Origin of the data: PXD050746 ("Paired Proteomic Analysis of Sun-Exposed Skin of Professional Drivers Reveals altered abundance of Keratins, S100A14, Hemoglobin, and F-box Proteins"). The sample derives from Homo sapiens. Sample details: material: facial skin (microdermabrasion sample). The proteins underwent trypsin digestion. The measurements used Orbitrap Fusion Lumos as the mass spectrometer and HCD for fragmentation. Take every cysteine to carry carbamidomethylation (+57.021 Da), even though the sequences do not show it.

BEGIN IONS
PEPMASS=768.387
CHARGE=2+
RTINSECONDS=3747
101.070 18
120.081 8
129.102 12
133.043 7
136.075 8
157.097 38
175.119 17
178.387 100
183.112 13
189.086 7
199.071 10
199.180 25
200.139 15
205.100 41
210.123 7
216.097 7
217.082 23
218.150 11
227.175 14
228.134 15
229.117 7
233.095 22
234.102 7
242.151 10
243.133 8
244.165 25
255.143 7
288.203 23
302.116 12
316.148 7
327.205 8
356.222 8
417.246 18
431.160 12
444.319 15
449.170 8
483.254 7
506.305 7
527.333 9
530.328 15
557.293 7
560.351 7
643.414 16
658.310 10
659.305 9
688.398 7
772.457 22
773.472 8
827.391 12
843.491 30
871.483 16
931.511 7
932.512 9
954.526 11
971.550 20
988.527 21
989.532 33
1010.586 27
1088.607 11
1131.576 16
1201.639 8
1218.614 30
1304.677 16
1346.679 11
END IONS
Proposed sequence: TMSEVGGSVEDLIAK
Est. probability: 0.99
Modifications: none; Monoisotopic mass: 1534.7549 Da; Explained intensity: 18%; Source protein: Cathepsin D (CTSD, P07339); Taxon: Homo sapiens; Residues whose order the peaks leave open: T1-M2, S3-E4, G7-V9, E10-D11, A14-K15
Fragment annotation:
- 129.10: y1-H2O
- 200.14: y2-H2O
- 205.10: a2
- 218.15: y2
- 233.10: b2
- 302.12: b3-H2O
- 431.16: b4-H2O
- 444.32: y4
- 449.17: b4
- 688.40: y6
- 931.51: y9
- 988.53: y10
Probable second peptide in the scan: QVVSSSEQLQSCQAEIIELR, charge 3, m/z 768.72; its peaks: y1 175.12, b2 228.13, y2 288.20, b3 327.21, y3 417.25, y4 530.33, y5 643.41, y6 772.46, y7 843.49, y8 971.55, y9 1131.58, y10 1218.61, y11 1346.68